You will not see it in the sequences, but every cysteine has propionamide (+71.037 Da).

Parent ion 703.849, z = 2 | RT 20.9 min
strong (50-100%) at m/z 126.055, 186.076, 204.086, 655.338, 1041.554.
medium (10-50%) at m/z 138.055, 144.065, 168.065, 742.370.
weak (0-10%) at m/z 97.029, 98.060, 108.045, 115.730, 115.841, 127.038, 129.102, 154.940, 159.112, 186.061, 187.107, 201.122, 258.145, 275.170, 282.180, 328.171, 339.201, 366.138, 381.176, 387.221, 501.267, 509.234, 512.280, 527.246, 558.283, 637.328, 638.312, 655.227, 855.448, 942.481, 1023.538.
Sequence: VSLSPGPEQK and O-linked sugar of composition HexNAc1Hex1 (+365.132 Da), position not fixed by the fragments - 90%
Observed mass: 1405.683 Da
Annotation: 129.102 [y(1)-H2O] | 138.055 [ox HexNAc fragment] | 144.065 [ox HexNAc fragment] | 159.112 [a(2)] | 168.065 [ox HexNAc-2H2O] | 186.076 [ox HexNAc-H2O] | 187.107 [b(2)] | 201.122 [internal-SL] | 204.086 [ox HexNAc] | 258.145 [y(2)-NH3] | 275.170 [y(2)] | 282.180 [b(3)-H2O] | 328.171 [y(6)++] | 366.138 [ox HexHexNAc] | 381.176 [internal-PGPE] | 387.221 [b(4)] | 501.267 [y(4)] | 509.234 [internal-PGPEQ] | 558.283 [y(5)] | 637.328 [y(6)-H2O] | 638.312 [y(6)-NH3] | 655.338 [y(6)] | 742.370 [y(7)] | 855.448 [y(8)] | 942.481 [y(9)] | 1041.554 [Y0]

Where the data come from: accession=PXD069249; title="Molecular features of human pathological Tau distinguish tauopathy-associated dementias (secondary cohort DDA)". The sample analysed here came from Homo sapiens. Conditions of this sample: material: brain tissue, Brodmann area 39; extract: sarkosyl-insoluble fraction; clinical group: progressive supranuclear palsy. Protease used: trypsin. These are HCD spectra acquired on Q Exactive HF.